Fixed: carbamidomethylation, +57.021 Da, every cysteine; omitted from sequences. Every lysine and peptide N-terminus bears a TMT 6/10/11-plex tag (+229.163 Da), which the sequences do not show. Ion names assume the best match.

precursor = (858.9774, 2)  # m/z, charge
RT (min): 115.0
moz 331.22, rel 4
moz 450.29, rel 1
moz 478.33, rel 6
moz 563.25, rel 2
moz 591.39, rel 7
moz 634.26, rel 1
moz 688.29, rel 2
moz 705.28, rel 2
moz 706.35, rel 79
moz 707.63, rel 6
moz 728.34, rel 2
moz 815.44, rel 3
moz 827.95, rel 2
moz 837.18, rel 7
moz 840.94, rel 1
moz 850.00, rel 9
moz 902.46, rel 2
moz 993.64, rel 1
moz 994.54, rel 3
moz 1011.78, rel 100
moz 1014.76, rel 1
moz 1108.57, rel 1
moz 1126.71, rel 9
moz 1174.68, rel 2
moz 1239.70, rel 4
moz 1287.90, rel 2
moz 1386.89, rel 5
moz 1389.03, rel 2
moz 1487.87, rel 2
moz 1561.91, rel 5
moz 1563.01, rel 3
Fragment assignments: 331.22 is b1, 450.29 is a2, 478.33 is b2, 591.39 is b3, 706.35 is b4, 728.34 is y7, 815.44 is y8, 850.00 is prec-H2O(2+), 902.46 is b6, 993.64 is y10-H2O, 994.54 is y10-NH3, 1011.78 is y10, 1108.57 is y11-H2O, 1126.71 is y11, 1174.68 is b9, 1239.70 is y12, 1287.90 is b10, 1386.89 is y13, 1389.03 is b11
Sequence: TFLDPVSGQLTGPR
Confidence: 99%
Precursor error: -0.4 ppm; Explained intensity: 88%; Bonds covered: 9 of 13; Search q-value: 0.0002; Protein: Pre-mRNA-splicing factor RSE1 (PAPYR_6125, A0ABQ8UH97); Observed mass: 1715.940 Da; Residues the ladder does not order: P5-V6, G8-Q9, G12-R14

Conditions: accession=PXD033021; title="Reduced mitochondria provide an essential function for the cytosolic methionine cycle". Organism(s): Paratrimastix pyriformis. The sample: material: cells; tmt channels: differential centrifugation subcellular fractions (LOPIT). Cleavage enzyme: trypsin. Instrument: Orbitrap Fusion; fragmentation: CID. Fragment m/z values are accurate only to about 0.5.